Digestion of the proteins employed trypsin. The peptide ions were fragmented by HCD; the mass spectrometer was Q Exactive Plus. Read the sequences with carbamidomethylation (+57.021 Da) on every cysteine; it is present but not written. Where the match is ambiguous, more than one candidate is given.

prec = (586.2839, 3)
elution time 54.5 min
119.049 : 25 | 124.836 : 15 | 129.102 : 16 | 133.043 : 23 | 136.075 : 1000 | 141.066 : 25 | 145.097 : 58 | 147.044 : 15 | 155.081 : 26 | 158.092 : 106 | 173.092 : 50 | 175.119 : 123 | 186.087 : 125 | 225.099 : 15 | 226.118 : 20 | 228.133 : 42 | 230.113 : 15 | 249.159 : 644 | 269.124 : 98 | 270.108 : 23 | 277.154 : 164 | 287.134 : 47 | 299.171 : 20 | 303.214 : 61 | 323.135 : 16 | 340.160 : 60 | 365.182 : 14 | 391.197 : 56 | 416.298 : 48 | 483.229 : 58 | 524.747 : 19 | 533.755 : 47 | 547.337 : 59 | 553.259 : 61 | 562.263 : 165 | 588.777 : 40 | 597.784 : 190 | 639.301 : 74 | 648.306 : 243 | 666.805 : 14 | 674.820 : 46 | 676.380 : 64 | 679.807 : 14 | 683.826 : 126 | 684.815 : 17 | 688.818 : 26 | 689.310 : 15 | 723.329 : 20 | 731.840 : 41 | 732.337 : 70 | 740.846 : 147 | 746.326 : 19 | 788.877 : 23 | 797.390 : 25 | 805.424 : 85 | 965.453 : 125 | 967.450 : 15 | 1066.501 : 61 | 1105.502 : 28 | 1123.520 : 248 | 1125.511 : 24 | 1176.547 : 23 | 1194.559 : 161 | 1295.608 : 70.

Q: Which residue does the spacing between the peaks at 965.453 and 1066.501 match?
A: Here the gap is 101.048, a match for threonine (T) with its residue mass of 101.048.

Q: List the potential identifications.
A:
* YLNATAGTCEEMLKR - 0.99

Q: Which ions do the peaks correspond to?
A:
- immonium C(cam), 133.043
- immonium Y, 136.075
- int(AT-CO), 145.097
- int(AT-H2O), 155.081
- y1-NH3, 158.092
- int(AT), 173.092
- y1, 175.119
- int(NA), 186.087
- int(LN), 228.133
- int(TAG), 230.113
- a2, 249.159
- int(NAT-H2O), 269.124
- b2, 277.154
- int(NAT), 287.134
- int(LNA), 299.171
- y2, 303.214
- b3, 391.197
- y3, 416.298
- y7 2+, 483.229
- y8-H2O 2+, 524.747
- y8 2+, 533.755
- y4, 547.337
- y9-H2O 2+, 553.259
- y9 2+, 562.263
- y10-H2O 2+, 588.777
- y10 2+, 597.784
- y11-H2O 2+, 639.301
- y11 2+, 648.306
- y12-H2O 2+, 674.820
- y5, 676.380
- y12 2+, 683.826
- y13-H2O 2+, 731.840
- y13-NH3 2+, 732.337
- y13 2+, 740.846
- y14-NH3 2+, 788.877
- y14 2+, 797.390
- y6, 805.424
- y7, 965.453
- y8, 1066.501
- y9-H2O, 1105.502
- y9, 1123.520
- y10-H2O, 1176.547
- y10, 1194.559
- y11, 1295.608

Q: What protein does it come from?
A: Ribulose bisphosphate carboxylase large chain (rbcL, P06292), residues 239 to 253.